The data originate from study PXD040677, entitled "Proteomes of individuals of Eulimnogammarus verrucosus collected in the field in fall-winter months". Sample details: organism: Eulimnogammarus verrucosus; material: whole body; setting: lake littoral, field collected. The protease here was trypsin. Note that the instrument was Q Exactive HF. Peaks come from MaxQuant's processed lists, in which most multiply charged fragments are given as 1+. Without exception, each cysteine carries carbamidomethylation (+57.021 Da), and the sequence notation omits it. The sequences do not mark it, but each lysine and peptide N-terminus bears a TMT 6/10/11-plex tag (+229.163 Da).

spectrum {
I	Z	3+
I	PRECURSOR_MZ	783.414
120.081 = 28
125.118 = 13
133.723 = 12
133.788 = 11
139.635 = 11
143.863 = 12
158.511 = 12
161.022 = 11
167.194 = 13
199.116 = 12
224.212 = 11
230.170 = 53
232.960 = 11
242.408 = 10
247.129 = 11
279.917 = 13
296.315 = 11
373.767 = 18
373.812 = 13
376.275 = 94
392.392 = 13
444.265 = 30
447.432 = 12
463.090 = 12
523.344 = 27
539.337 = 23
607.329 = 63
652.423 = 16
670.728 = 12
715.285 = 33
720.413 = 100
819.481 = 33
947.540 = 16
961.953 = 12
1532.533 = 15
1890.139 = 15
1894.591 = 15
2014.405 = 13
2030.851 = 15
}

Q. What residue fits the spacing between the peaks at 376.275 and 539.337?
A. Subtraction gives 163.062, which matches the residue mass of tyrosine (Y) (163.063).

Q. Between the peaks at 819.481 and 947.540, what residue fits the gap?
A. Observed difference: 128.059. Matching residue: glutamine (Q). Residue mass: 128.059.

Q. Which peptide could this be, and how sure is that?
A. {"DVYIVQCLMETDLYK": "99%"}

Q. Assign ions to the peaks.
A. y(1) = 376.275, y(2) = 539.337, y(3) = 652.423, b(2) = 444.265, b(3) = 607.329, b(4) = 720.413, b(5) = 819.481, b(6) = 947.540, intact tag = 230.170

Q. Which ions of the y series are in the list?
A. y1, y2 and y3.

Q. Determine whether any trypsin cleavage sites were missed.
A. There are none.

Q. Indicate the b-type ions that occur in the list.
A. b2, b3, b4, b5 and b6.